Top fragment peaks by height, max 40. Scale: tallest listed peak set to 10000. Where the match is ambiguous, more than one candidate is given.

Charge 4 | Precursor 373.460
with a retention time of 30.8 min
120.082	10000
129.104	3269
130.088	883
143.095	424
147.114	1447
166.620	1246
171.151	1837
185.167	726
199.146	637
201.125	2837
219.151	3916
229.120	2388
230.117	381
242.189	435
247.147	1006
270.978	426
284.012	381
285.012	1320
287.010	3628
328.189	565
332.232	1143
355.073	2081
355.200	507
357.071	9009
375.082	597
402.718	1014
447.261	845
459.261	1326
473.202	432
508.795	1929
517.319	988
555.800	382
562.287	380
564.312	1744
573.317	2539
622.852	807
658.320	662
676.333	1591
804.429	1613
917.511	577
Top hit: FVVEVIKNDDGKK
Confidence: 90%
Alternative assignments: none in contention
Formula: C67H111N17O21
Theoretical neutral mass: 1489.8140 Da
Intensity explained: 69%
Cleavages seen: 10 of 12
Marked peaks: immonium F = 120.082, a2 = 219.151, y1-18 = 129.104, internal VE-28 = 201.125, y10^2+ = 573.317, internal VE = 229.120, y9^2+ = 508.795, internal VV-28 = 171.151, y10-18^2+ = 564.312, y7 = 804.429, y6 = 676.333, y1 = 147.114, y8^2+ = 459.261, y3^2+ = 166.620, y3 = 332.232, y7^2+ = 402.718, b2 = 247.147, y1-17 = 130.088, y4 = 447.261, y11^2+ = 622.852, y6-18 = 658.320, internal VV = 199.146, y8 = 917.511, internal VVE = 328.189, internal IK = 242.189, internal KNDD = 473.202, y5 = 562.287

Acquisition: The sample originates from Homo sapiens. Method used for fragmentation: HCD.